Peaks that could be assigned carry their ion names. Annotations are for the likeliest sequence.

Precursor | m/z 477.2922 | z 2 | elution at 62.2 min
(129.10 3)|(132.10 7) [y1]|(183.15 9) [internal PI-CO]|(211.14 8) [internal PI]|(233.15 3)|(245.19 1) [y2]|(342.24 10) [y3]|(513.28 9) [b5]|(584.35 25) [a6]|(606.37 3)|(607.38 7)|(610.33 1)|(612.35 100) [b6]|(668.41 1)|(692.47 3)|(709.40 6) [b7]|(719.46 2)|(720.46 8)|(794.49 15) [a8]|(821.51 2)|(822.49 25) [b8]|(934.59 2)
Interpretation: RELGGVPII - 99%
Mods: none | Molecular formula: C43H76N12O12 | Monoisotopic mass: 952.5706 Da | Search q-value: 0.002 | Protein's organism: Homo sapiens | Measured neutral mass: 952.570 Da | Order not fixed by the main ion series: R1-G5

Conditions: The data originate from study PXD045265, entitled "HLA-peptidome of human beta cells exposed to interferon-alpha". The sample material stems from Homo sapiens. The sample: strain: ECN90 beta-cell line; material: pancreatic beta cells; treatment: interferon-alpha; fraction: odd HPLC fractions pool. Undigested sample; no protease applied. Data were collected on Q Exactive HF.